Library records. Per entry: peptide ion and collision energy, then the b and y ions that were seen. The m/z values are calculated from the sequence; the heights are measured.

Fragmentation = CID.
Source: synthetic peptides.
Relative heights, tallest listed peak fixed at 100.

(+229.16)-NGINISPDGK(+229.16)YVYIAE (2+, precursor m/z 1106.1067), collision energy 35
344.213: 3 b1
401.235: 7 b2
514.319: 12 b3
628.362: 31 b4
643.845: 2 y9 2+
727.922: 14 b10 2+
741.446: 31 b5
757.377: 1 y6
809.454: 54 b11 2+
828.478: 35 b6
849.451: 2 y13 2+
858.988: 88 b12 2+
925.530: 6 b7
934.504: 2 y15 2+
940.520: 100 b13 2+
997.062: 74 b14 2+
1032.580: 52 b15 2+
1040.557: 97 b8
1114.635: 2 y7
1171.656: 82 y8
1286.683: 4 y9
1383.736: 27 y10
1454.837: 4 b10
1470.768: 24 y11
1583.852: 5 y12
1617.900: 2 b11
1697.895: 8 y13
1716.969: 2 b12
1868.000: 3 y15

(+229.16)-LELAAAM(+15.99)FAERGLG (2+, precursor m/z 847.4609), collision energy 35
343.254: 10 b1
472.297: 20 b2
585.381: 20 b3
656.418: 20 b4
724.892: 30 b11 2+
727.455: 30 b5
749.394: 20 y7
753.403: 60 b12 2+
798.492: 30 b6
809.945: 100 b13 2+
1038.504: 10 y10
1109.541: 20 y11

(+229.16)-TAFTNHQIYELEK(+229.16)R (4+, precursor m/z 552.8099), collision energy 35
175.119: 3 y1
266.692: 54 y2 2+
331.218: 3 b1
387.755: 54 y4 2+
402.255: 9 b2
436.589: 1 y8 3+
451.240: 31 b6 2+
452.277: 7 y5 2+
482.275: 42 y9 3+
515.269: 56 b7 2+
520.289: 9 y10 3+
532.377: 11 y2
533.808: 43 y6 2+
571.811: 10 b8 2+
590.350: 100 y7 2+
602.995: 3 y12 3+
626.674: 4 y13 3+
650.371: 10 b4
653.343: 10 b9 2+
654.380: 99 y8 2+
661.419: 2 y3
678.707: 14 b13 3+
717.864: 21 b10 2+
722.909: 21 y9 2+
764.414: 26 b5
774.503: 6 y4
779.931: 6 y10 2+
830.454: 10 y11 2+
838.928: 15 b12 2+
901.473: 3 b6
903.546: 1 y5

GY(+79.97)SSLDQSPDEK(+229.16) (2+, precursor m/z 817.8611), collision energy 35
301.058: 10 b2
376.276: 19 y1
388.090: 16 b3
475.122: 3 b4
505.318: 17 y2
524.261: 2 y7 2+
580.803: 2 y8 2+
588.207: 9 b5
620.345: 6 y3
624.319: 4 y9 2+
667.836: 11 y10 2+
703.233: 21 b6
717.398: 100 y4
789.350: 7 y11 2+
804.430: 61 y5
831.292: 11 b7
918.324: 22 b8
932.489: 25 y6
1015.377: 2 b9
1047.516: 41 y7
1130.404: 6 b10
1160.600: 6 y8
1247.632: 6 y9
1259.446: 5 b11
1334.664: 2 y10